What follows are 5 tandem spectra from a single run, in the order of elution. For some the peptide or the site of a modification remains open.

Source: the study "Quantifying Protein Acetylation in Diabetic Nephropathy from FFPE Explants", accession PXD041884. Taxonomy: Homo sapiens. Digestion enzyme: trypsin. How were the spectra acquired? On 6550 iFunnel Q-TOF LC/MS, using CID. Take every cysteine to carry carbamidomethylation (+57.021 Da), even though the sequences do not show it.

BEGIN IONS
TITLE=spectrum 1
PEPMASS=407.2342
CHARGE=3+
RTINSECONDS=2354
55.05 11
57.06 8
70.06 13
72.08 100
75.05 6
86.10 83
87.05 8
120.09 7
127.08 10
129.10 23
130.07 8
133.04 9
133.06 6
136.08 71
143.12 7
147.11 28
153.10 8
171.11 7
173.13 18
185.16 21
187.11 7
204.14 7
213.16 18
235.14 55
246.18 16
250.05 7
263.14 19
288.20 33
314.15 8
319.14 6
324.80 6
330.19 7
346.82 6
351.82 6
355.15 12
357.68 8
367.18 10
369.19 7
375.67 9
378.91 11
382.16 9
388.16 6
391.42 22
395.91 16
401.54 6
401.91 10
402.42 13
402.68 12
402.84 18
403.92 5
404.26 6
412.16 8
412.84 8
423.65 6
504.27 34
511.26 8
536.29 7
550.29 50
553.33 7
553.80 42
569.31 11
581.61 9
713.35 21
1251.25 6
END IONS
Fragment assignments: 147.11 -> y1 +K, 246.18 -> y2 +V, 504.27 -> y8²⁺, 553.80 -> y9²⁺ +V, 213.16 -> b2 +LV, 129.10 -> y1-H2O, 185.16 -> a2, 72.08 -> imm(V), 86.10 -> imm(L/I)
Peptide matches:
1) LVDK[Methyl]FLEDVK: 55%
2) LVD[Methyl]KFLEDVK: 10%
3) LVDKFLE[Methyl]DVK: 10%
4) LVDKFLED[Methyl]VK: 10%

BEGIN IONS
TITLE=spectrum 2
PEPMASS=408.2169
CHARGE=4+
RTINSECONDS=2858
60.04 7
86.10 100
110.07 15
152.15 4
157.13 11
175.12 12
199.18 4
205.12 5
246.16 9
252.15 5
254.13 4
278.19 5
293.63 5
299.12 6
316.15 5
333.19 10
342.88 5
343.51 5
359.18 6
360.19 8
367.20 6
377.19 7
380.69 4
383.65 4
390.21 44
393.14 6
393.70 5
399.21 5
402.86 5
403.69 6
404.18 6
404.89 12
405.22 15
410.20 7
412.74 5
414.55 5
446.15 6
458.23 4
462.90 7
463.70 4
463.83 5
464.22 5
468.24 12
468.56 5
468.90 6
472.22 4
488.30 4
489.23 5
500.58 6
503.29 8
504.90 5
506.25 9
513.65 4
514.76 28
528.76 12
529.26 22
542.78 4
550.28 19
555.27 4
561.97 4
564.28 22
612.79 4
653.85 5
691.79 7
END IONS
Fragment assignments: 175.12 -> y1 +R, 246.16 -> y2 +A, 333.19 -> y3 +S, 390.21 -> y4 +G, 503.29 -> y5 +L, 252.15 -> y5²⁺, 412.74 -> y8²⁺ +LHA, 489.23 -> y9²⁺ +D[Cation:K], 468.24 -> y13³⁺, 506.25 -> y14³⁺ +N, 528.76 -> b9²⁺, 564.28 -> b10²⁺ +A, 316.15 -> y3-NH3, 410.20 -> b4-NH3, 555.27 -> b10-H2O²⁺, 60.04 -> imm(S), 86.10 -> imm(L/I), 110.07 -> imm(H)
Peptide matches:
1) LNQALLDLHALGSAR + a potassium ion in place of a proton (+37.956 Da) (site open): 90%

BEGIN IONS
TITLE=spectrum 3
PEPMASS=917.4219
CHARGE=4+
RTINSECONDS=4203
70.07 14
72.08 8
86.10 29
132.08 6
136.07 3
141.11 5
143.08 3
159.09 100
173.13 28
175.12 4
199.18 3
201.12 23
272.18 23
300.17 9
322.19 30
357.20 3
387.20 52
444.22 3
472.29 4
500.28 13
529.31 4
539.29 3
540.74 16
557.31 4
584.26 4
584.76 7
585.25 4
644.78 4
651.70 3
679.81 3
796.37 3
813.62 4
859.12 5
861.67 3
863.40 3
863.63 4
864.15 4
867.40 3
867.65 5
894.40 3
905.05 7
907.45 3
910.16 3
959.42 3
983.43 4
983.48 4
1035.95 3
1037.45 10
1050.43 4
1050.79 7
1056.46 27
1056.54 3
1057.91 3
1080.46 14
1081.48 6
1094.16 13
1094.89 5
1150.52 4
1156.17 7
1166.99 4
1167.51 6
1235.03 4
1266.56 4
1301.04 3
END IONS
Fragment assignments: 175.12 -> y1 +R, 322.19 -> y2 +F, 983.43 -> y8, 1080.46 -> y9 +P, 540.74 -> y9²⁺, 1167.51 -> y10 +S, 584.26 -> y10²⁺, 1266.56 -> y11 +V, 1235.03 -> y24²⁺, 1037.45 -> y29³⁺, 1056.46 -> y30³⁺ +G, 1094.16 -> y31³⁺ +I, 1156.17 -> y32³⁺ +W, 201.12 -> b2 +SL, 387.20 -> b3 +W, 500.28 -> b4 +I, 557.31 -> b5 +G, 1035.95 -> y20-H2O²⁺, 539.29 -> b5-H2O, 173.13 -> a2, 472.29 -> a4, 529.31 -> a5, 143.08 -> int AA, 272.18 -> int LW-CO, 300.17 -> int LW, 70.07 -> imm(P), 72.08 -> imm(V), 86.10 -> imm(L/I), 136.07 -> imm(Y), 159.09 -> imm(W)
Peptide matches:
1) SLWIGYSFLMHTAAGDEGGGQSLVSPGSCLEDFR with a sodium ion in place of a proton (+21.982 Da); the site is not settled: 40%
2) something unlisted: 60%

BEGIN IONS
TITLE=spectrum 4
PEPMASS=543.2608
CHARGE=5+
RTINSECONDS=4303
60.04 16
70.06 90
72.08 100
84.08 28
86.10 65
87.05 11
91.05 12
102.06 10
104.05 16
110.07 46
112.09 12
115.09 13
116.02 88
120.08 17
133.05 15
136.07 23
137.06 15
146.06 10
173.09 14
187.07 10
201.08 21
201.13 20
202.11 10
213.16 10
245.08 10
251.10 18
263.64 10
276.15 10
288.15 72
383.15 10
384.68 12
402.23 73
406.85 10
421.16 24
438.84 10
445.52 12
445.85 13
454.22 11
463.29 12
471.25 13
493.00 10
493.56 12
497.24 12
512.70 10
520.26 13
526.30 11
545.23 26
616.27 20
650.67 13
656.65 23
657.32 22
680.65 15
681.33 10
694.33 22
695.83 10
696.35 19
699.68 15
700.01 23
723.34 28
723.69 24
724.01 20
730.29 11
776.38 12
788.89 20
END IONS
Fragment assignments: no ion series assigned
Peptide matches: no peptide assigned

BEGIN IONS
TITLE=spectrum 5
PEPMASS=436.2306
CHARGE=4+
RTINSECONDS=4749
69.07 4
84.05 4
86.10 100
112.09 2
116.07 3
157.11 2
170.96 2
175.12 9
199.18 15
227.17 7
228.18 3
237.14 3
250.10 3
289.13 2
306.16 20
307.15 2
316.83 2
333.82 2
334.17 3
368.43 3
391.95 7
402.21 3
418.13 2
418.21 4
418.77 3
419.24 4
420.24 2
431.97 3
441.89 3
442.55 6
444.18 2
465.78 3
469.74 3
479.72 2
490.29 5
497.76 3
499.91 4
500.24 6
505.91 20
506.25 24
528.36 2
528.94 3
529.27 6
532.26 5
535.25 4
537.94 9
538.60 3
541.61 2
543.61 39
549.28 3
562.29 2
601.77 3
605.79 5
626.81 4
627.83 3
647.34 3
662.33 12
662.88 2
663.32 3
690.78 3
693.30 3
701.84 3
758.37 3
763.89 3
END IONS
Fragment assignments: 175.12 -> y1 +R, 306.16 -> y2 +M, 419.24 -> y3 +L, 490.29 -> y4 +A, 701.84 -> y12²⁺, 758.37 -> y13²⁺ +L, 227.17 -> b2 +IL, 289.13 -> y2-NH3, 402.21 -> y3-NH3, 199.18 -> a2, 431.97 -> parent-NH3⁴⁺, 84.05 -> imm(Q-NH3), 86.10 -> imm(L/I), 112.09 -> imm(R-NH3)
Peptide matches:
1) ILLANFLAQTEALMR, carrying a calcium ion in place of two protons (+37.947 Da) at an undetermined site: 40%
2) something unlisted: 60%